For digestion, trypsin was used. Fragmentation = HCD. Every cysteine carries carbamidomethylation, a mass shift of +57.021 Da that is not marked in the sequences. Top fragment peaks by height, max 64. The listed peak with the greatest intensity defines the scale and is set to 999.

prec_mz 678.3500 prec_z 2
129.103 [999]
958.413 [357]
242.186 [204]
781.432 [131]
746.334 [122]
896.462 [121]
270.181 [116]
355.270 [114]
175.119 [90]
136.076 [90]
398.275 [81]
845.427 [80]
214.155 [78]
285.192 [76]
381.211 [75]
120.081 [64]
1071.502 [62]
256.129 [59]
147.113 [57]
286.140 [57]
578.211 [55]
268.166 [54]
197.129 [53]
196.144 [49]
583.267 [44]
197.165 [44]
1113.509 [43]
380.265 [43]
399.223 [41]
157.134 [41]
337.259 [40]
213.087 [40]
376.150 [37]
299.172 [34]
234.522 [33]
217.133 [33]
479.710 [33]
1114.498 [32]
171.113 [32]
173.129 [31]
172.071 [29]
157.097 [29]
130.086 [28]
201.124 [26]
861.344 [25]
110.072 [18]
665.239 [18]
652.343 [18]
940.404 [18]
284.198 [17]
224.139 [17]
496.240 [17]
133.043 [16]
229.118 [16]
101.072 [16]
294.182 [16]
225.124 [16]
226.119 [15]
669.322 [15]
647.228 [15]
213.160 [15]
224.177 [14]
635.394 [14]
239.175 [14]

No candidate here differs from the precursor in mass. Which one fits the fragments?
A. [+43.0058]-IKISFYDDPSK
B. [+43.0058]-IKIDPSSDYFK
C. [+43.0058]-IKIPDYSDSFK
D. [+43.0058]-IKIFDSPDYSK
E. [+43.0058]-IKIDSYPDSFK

Option C, [+43.0058]-IKIPDYSDSFK.

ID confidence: 0.90
Annotated peaks: 129.103: a1, 958.413: y8, 242.186: KI internal, 746.334: y6, 136.076: Imm-Y, 398.275: b3, 285.192: b2, 381.211: y3, 120.081: Imm-F, 1071.502: y9, 147.113: y1, 578.211: PDYSD internal, 268.166: b2-NH3, 583.267: y5, 380.265: b3-H2O, 213.087: PD internal, 376.150: PDY internal, 479.710: y8++, 157.097: b1, 130.086: y1-NH3, 665.239: PDYSDS internal, 940.404: y8-H2O, 496.240: y4, 294.182: y2